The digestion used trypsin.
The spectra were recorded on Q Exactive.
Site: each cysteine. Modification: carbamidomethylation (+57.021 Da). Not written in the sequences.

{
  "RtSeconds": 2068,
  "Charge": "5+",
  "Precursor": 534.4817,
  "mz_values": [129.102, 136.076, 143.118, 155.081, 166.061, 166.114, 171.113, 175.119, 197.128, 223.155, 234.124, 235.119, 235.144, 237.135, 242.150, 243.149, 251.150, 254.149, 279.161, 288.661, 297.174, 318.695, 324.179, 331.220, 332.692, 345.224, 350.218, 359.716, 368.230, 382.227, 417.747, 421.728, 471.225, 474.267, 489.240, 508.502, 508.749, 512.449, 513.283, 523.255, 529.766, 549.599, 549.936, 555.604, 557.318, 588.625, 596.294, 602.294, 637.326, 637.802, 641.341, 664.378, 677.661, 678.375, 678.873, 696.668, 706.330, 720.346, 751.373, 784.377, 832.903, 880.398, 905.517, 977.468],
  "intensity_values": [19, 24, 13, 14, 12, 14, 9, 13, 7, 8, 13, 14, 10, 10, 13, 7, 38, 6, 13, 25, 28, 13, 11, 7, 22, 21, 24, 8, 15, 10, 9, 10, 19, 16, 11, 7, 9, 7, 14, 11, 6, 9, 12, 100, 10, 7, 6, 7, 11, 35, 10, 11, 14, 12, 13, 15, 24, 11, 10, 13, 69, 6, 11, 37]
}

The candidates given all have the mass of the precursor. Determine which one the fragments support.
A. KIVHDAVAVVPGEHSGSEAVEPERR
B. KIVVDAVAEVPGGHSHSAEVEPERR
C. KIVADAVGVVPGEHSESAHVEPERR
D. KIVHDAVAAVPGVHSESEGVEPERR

D, which is KIVHDAVAAVPGVHSESEGVEPERR.

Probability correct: 0.99
Peak annotations: 143.118 is int AV-CO; 155.081 is int PG; 166.114 is y2^2; 171.113 is int AV; 175.119 is y1; 197.128 is int VP; 237.135 is int VH; 242.150 is int AVA; 254.149 is int VPG; 279.161 is y4^2; 288.661 is b5-NH3^2; 297.174 is b5^2; 324.179 is b6-NH3^2; 331.220 is y2; 332.692 is b6^2; 350.218 is int IVH; 382.227 is b7^2; 417.747 is b8^2; 421.728 is y7^2; 471.225 is y12^3; 523.255 is y14^3; 529.766 is y9^2; 555.604 is y15^3; 557.318 is y4; 588.625 is y16^3; 637.802 is y11^2; 664.378 is b6; 706.330 is y12^2; 784.377 is y14^2; 832.903 is y15^2; 905.517 is b9